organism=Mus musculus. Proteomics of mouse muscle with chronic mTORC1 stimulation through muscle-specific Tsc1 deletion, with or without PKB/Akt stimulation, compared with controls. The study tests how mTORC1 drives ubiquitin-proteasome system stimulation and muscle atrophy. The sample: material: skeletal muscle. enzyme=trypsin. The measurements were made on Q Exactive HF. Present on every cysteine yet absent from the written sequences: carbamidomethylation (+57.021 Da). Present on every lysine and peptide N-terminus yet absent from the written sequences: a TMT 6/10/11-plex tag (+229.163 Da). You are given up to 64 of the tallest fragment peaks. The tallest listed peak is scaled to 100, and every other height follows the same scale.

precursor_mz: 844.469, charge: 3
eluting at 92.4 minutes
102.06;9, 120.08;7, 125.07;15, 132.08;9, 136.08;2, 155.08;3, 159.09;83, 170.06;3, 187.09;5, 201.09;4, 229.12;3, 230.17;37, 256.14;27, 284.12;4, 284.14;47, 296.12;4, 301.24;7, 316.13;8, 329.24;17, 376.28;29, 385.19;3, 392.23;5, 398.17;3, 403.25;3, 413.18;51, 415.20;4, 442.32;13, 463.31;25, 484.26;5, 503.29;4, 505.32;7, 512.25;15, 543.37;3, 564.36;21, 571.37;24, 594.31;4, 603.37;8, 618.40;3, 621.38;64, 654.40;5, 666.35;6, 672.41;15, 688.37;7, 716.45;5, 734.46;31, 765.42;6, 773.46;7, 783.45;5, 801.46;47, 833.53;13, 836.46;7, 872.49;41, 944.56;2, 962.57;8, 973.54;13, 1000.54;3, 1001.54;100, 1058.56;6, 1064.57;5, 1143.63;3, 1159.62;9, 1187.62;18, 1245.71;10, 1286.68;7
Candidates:
1. VLETEAEWVPWEVIGTSK [0.99]
PTMs: only the fixed ones; Elemental formula: C112[13C]8H185N23[15N]2O34; Intensity explained: 86%; Backbone bonds with an ion: 16 of 17; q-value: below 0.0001; Measured neutral mass: 2530.385 Da; Residues the ladder does not order: P10-W11
Annotation: 376.28 [y1], 463.31 [y2], 564.36 [y3], 621.38 [y4], 734.46 [y5], 833.53 [y6], 962.57 [y7], 1245.71 [y9], 329.24 [b1], 442.32 [b2], 571.37 [b3], 672.41 [b4], 801.46 [b5], 872.49 [b6], 1001.54 [b7], 1187.62 [b8], 1286.68 [b9], 603.37 [y4-H2O], 716.45 [y5-H2O], 944.56 [y7-H2O], 654.40 [b4-H2O], 783.45 [b5-H2O], 301.24 [a1], 543.37 [a3], 773.46 [a5], 973.54 [a7], 1159.62 [a8], 201.09 [int EA], 229.12 [int EV], 256.14 [int PW-CO], 284.14 [int PW], 316.13 [int EW], 413.18 [int PWE], 415.20 [int EWV], 512.25 [int EWVP], 102.06 [E immonium], 159.09 [W immonium], 230.17 [tag ion]